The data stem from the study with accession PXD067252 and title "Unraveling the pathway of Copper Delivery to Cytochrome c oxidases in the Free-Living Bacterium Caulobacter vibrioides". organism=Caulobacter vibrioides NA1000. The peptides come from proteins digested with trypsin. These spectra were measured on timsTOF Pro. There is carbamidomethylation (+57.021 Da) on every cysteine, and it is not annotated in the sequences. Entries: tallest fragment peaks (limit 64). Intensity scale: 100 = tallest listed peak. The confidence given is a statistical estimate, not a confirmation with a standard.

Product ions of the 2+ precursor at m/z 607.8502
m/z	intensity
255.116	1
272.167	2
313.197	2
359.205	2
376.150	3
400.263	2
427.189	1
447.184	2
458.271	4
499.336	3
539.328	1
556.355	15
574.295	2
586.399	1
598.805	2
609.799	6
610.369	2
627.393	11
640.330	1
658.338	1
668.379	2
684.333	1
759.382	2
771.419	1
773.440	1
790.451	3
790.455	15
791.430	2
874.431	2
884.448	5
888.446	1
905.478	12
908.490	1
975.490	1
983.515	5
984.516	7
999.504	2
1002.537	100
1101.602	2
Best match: LVPDYAGVRPK - firm, 99%
Chemical formula: C56H91N15O15; Calculated mass: 1213.6819 Da; Share of listed intensity explained: 78%; Residues the ladder does not order: R9-K11
Fragment matches:
255.116	1	?
272.167	2	?
313.197	2	internal GVR
359.205	2	?
376.150	3	internal PDY
400.263	2	y3
427.189	1	?
447.184	2	internal PDYA
458.271	4	?
499.336	3	y4
539.328	1	y5-NH3
556.355	15	y5
574.295	2	?
586.399	1	?
598.805	2	?
609.799	6	?
610.369	2	y6-NH3
627.393	11	y6
640.330	1	?
658.338	1	?
668.379	2	?
684.333	1	?
759.382	2	?
771.419	1	?
773.440	1	y7-NH3
790.451	3	?
790.455	15	y7
791.430	2	?
874.431	2	?
884.448	5	?
888.446	1	y8-NH3
905.478	12	y8
908.490	1	?
975.490	1	?
983.515	5	?
984.516	7	y9-H2O
999.504	2	?
1002.537	100	y9
1101.602	2	y10